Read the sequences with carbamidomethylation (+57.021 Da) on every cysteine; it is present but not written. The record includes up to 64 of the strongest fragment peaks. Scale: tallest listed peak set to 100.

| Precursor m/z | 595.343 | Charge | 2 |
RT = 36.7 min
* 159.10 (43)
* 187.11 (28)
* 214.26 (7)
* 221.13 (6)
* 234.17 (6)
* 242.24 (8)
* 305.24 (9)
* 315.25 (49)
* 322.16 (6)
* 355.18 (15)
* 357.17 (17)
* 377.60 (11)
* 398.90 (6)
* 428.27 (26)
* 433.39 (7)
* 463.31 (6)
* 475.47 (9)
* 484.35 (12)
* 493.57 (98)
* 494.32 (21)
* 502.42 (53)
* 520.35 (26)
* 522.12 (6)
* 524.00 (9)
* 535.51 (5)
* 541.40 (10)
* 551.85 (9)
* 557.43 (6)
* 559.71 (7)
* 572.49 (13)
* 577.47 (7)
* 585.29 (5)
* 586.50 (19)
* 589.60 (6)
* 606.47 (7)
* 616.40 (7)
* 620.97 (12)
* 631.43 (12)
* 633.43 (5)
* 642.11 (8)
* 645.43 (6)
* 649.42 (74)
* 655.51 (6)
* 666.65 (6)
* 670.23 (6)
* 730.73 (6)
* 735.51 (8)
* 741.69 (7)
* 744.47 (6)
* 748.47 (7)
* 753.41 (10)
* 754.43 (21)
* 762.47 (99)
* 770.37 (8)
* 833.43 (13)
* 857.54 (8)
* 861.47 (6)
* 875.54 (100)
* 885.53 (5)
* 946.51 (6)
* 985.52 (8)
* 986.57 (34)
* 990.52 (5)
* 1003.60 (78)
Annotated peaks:
  234.17 y2 +SK
  305.24 y3 +A
  433.39 y4 +K
  520.35 y5 +S
  649.42 y6 +E
  762.47 y7 +I
  875.54 y8 +L
  1003.60 y9 +Q
  502.42 y9²⁺
  551.85 y10²⁺ +V
  187.11 b2 +SV
  315.25 b3 +Q
  428.27 b4 +L
  541.40 b5 +I
  885.53 b8 +ESK
  631.43 y6-H2O
  744.47 y7-H2O
  985.52 y9-H2O
  986.57 y9-NH3
  159.10 a2
  586.50 prec-H2O²⁺
Suggested sequence: SVQLIESKASK (prob. 0.99)
Matched intensity: 61% | Bonds covered: 9 of 10 | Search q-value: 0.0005 | Order not shown by the fragments: S10-K11

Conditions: The sample was obtained from Pogona vitticeps. The enzyme used for digestion was trypsin. MS instrument: Orbitrap Fusion Lumos. MS2 resolution: low (0.5 m/z tolerance).